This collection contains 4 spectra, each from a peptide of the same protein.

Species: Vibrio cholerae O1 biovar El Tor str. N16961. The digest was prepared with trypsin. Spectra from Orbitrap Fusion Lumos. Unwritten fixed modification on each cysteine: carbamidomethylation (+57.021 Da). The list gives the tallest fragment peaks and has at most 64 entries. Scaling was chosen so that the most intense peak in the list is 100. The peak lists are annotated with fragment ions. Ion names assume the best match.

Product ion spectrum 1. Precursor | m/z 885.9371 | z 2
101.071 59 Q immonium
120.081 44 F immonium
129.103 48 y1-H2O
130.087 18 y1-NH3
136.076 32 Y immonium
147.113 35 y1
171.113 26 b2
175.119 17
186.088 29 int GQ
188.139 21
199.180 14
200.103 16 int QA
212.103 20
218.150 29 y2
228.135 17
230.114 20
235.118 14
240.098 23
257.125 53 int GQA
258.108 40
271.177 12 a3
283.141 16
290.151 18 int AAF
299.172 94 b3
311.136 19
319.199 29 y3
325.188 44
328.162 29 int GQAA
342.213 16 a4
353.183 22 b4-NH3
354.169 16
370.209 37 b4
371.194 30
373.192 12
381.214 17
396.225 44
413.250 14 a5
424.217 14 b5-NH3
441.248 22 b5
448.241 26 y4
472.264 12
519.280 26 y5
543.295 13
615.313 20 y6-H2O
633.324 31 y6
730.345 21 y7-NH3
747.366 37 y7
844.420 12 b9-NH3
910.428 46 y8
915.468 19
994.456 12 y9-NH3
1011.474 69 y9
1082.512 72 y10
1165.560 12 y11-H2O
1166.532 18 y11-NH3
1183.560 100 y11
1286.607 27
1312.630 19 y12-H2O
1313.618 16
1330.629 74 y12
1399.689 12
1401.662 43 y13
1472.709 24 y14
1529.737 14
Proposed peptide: LGQAAFTATYNNAETAK [0.99]

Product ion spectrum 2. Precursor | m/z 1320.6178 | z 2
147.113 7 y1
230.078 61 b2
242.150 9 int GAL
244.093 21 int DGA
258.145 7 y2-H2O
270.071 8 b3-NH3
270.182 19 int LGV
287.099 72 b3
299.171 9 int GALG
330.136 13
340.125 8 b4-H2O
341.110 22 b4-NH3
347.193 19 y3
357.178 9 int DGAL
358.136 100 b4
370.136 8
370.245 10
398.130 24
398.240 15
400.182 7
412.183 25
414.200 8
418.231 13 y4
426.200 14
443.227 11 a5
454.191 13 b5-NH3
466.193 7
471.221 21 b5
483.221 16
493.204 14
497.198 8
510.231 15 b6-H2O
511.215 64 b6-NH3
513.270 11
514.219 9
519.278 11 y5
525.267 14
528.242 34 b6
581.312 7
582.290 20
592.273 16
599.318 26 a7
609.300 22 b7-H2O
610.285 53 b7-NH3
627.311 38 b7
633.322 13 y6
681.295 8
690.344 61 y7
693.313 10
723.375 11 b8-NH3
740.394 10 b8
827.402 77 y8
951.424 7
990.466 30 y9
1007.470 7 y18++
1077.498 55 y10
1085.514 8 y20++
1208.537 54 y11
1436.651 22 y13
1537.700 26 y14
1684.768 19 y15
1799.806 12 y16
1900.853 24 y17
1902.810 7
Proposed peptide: NDGALGVITDFTDIMSYHGNTAAEK [0.99]

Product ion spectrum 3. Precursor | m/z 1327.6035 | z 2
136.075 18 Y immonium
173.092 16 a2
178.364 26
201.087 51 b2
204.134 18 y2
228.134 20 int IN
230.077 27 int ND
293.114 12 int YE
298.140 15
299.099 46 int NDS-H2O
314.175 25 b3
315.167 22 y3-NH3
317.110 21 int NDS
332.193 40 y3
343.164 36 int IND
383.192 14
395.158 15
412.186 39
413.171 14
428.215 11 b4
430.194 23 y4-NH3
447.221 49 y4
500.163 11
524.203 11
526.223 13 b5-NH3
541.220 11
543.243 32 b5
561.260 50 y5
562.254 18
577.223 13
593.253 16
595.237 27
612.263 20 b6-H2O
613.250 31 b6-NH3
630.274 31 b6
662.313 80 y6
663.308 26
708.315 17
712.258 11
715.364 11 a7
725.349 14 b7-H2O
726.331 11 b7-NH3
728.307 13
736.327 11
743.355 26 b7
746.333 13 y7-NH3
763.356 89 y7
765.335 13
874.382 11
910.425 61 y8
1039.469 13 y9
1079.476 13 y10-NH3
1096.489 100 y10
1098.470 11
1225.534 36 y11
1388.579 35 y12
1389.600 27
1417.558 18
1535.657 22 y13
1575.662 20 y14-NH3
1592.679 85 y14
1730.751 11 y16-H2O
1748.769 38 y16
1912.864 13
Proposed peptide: AEINDSLYGVGFYEGEFTTNDQGK [0.99]

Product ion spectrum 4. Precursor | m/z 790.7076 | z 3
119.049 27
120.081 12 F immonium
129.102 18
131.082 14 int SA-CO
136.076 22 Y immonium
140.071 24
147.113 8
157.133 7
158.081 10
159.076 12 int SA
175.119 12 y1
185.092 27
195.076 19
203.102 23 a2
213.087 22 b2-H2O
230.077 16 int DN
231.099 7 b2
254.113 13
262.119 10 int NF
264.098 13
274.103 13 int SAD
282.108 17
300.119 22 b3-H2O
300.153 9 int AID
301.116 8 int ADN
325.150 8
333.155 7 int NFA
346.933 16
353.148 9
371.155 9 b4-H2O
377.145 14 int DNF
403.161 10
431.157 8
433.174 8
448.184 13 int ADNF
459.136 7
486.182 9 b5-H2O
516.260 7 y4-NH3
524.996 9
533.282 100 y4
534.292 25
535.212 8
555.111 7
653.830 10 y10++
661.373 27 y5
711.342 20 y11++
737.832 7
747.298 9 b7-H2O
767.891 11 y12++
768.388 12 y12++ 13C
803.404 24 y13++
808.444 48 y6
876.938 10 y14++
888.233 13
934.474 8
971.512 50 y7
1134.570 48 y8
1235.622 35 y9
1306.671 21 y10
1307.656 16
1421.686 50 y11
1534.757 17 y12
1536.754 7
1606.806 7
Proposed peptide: ETSADNFAIDATYYFKPNFR [0.99]

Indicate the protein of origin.
Outer membrane protein U (ompU, P0C6Q6).

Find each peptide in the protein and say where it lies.
AEINDSLYGVGFYEGEFTTNDQGK (74-97), NDGALGVITDFTDIMSYHGNTAAEK (125-149), LGQAAFTATYNNAETAK (273-289), ETSADNFAIDATYYFKPNFR (290-309).

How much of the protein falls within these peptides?
25% of the protein: 86 of 341 residues.